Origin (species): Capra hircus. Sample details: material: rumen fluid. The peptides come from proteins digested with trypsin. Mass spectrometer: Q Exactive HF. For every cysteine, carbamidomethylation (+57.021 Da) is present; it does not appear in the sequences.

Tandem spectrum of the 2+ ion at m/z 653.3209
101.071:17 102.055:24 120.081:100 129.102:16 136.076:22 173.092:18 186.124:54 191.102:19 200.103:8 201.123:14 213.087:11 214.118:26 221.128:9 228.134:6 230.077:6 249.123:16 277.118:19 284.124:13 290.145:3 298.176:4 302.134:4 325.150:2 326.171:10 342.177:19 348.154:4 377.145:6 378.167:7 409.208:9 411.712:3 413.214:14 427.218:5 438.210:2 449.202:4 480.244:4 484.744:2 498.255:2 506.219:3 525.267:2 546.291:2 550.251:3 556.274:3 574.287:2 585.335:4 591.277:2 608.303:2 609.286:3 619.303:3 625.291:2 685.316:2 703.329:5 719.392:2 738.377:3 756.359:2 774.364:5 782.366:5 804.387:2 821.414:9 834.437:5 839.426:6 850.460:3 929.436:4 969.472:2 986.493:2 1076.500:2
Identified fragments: 191.102: y2; 214.118: b2; 342.177: b3; 413.214: b4; 625.291: b6; 738.377: b7; 839.426: b8; 986.493: b9; 102.055: y1-H2O; 173.092: y2-H2O; 302.134: y3-H2O; 449.202: y4-H2O; 550.251: y5-H2O; 325.150: b3-NH3; 821.414: b8-H2O; 969.472: b9-NH3; 186.124: a2; 200.103: internal-QA; 213.087: internal-PD; 221.128: internal-TF-CO; 228.134: internal-VQ; 249.123: internal-TF; 277.118: internal-FE; 284.124: internal-APD; 326.171: internal-PDI; 348.154: internal-FEA; 378.167: internal-TFE; 427.218: internal-PDIT; 574.287: internal-PDITF; 703.329: internal-PDITFE; 101.071: imm(Q); 120.081: imm(F)
Likeliest peptide: NVQAPDITFEAT (secure, 99%)
Elemental formula: C57H88N14O21
Calculated monoisotopic mass: 1304.6248 Da
Error: +1.8 ppm
Source protein: Lipid-binding serum glycoprotein N-terminal domain-containing protein (A0A8C2NZX4)
Taxon: Capra hircus
Precursor neutral mass: 1304.627 Da
Cleavage: one end was not made by the enzyme